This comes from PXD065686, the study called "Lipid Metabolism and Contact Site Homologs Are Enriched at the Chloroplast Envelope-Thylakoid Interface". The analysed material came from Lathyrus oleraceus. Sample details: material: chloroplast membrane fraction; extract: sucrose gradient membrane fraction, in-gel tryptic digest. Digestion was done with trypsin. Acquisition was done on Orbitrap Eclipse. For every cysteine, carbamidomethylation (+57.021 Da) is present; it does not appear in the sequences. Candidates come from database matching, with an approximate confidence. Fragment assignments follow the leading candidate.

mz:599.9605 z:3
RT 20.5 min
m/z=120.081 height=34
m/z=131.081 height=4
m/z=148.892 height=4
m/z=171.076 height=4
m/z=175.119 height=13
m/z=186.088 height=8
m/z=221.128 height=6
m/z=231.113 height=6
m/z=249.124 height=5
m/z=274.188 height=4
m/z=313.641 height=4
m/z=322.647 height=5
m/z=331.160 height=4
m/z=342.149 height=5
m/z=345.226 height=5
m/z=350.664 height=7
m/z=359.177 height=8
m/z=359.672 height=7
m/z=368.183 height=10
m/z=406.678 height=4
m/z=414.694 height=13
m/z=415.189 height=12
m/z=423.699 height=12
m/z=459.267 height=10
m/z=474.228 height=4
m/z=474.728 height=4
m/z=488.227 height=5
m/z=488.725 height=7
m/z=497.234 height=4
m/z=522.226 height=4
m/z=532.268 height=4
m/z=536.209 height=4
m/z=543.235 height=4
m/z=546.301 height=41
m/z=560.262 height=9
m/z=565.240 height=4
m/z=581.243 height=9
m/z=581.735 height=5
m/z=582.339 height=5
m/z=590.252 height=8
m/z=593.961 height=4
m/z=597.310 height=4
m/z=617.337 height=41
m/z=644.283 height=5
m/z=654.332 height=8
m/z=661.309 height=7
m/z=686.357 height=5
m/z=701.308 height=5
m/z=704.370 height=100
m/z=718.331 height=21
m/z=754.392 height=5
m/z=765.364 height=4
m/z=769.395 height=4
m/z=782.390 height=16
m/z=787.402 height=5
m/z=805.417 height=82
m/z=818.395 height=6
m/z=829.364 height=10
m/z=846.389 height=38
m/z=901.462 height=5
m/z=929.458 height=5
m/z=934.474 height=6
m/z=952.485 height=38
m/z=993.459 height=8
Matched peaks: 175.119 is y1 +R | 274.188 is y2 +V | 345.226 is y3 +A | 459.267 is y4 +N | 546.301 is y5 +S | 617.337 is y6 +A | 704.370 is y7 +S | 805.417 is y8 +T | 952.485 is y9 +F | 560.262 is b4 | 661.309 is b5 +T | 331.160 is b5 2+ | 718.331 is b6 +G | 359.672 is b6 2+ | 846.389 is b7 +Q | 423.699 is b7 2+ | 993.459 is b8 +F | 497.234 is b8 2+ | 686.357 is y7-H2O | 787.402 is y8-H2O | 934.474 is y9-H2O | 532.268 is y10-NH3 2+ | 543.235 is b4-NH3 | 597.310 is b5-CH4SO | 644.283 is b5-NH3 | 322.647 is b5-NH3 2+ | 654.332 is b6-CH4SO | 701.308 is b6-NH3 | 350.664 is b6-H2O 2+ | 782.390 is b7-CH4SO | 829.364 is b7-NH3 | 414.694 is b7-H2O 2+ | 415.189 is b7-NH3 2+ | 929.458 is b8-CH4SO | 488.227 is b8-H2O 2+ | 488.725 is b8-NH3 2+ | 818.395 is a7 | 593.961 is prec-H2O 3+ | 186.088 is int. GQ | 221.128 is int. FT-CO | 231.113 is int. FT-H2O | 249.124 is int. FT | 120.081 is immonium F
Match: QRM(ox)QTGQFTSASNAVR 99%
Modifications: oxidation on M3
Formula: C72H120N26O26S
Calculated mass: 1796.8588 Da
Error: +0.5 ppm
Matched intensity: 86%
Backbone bonds with an ion: 12 of 15
From protein: S-adenosylmethionine carrier 1 (KIW84_071365, A0A9D4ZUQ4)
Position in protein: 156-171
Taxon: Pisum sativum
Measured neutral mass: 1796.860 Da
Residues whose order the peaks leave open: Q1-Q4